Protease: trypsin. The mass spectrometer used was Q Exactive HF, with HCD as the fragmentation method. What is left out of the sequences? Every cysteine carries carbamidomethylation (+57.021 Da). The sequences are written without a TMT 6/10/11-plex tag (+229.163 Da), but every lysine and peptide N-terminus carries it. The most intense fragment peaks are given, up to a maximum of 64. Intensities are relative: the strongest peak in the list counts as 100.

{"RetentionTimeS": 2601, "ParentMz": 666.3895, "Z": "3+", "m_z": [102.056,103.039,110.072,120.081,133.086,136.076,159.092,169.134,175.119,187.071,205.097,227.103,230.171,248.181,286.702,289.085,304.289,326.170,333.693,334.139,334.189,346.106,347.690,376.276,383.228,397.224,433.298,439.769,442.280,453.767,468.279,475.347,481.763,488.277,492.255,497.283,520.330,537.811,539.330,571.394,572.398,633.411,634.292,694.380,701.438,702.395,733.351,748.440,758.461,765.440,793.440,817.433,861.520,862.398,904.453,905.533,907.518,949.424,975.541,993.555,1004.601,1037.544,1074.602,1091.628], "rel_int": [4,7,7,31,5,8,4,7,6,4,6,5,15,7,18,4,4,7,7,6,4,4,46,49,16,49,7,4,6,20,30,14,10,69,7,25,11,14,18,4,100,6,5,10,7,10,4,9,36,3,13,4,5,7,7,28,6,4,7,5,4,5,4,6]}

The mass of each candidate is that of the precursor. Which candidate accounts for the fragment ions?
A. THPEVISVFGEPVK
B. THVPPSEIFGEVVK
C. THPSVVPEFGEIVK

It's A: THPEVISVFGEPVK.

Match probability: 0.99
Peak assignments: [(102.056, "Imm-E"), (110.072, "Imm-H"), (120.081, "Imm-F"), (187.071, "internal-GE"), (205.097, "internal-FG"), (227.103, "internal-PE"), (230.171, "cleaved tag"), (286.702, "y3(2+)"), (326.170, "internal-PEV"), (334.139, "internal-FGE"), (347.690, "b4(2+)"), (376.276, "y1"), (397.224, "b5(2+)"), (453.767, "b6(2+)"), (468.279, "b2"), (475.347, "y2"), (488.277, "b7-H2O(2+)"), (497.283, "b7(2+)"), (537.811, "b8-H2O(2+)"), (572.398, "y3"), (694.380, "b4"), (701.438, "y4"), (758.461, "y5"), (765.440, "y12(2+)"), (793.440, "b5"), (905.533, "y6"), (975.541, "b7-H2O"), (993.555, "b7"), (1004.601, "y7"), (1074.602, "b8-H2O"), (1091.628, "y8")]